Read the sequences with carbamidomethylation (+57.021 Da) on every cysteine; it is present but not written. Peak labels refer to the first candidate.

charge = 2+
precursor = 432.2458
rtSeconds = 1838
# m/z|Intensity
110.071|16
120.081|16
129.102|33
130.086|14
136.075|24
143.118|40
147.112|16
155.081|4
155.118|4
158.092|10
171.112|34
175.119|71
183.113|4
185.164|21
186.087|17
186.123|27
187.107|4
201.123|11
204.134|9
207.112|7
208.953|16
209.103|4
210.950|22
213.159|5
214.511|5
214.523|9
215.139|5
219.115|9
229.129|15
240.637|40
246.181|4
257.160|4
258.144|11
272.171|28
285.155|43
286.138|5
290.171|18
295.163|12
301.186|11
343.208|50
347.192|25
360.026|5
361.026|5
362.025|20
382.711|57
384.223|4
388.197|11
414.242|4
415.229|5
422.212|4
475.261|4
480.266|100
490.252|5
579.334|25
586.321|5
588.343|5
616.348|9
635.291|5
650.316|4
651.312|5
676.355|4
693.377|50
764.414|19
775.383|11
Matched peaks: y1+ +R (175.119); y2+ +P (272.171); y3+ +A (343.208); y4+ +H (480.266); y4++ (240.637); y5+ +V (579.334); y5++ (290.171); y6+ +N (693.377); y6++ (347.192); y7+ +A (764.414); y7++ (382.711); b2+ +VA (171.112); b3+ +N (285.155); b4+ +V (384.223); y1-NH3+ (158.092); y6-NH3+ (676.355); a2+ (143.118); a3+ (257.160); int(AN) (186.087); int(HA) (209.103); int(ANVH) (422.212); immonium H (110.071)
Peptide call: VANVHAPR
ID confidence: near certain, 99%
PTMs: none
Bonds covered: 7 of 7
Specificity: one end was not made by the enzyme
Residues the ladder does not order: none

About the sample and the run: Digested with trypsin. The instrument in this experiment was Q Exactive HF.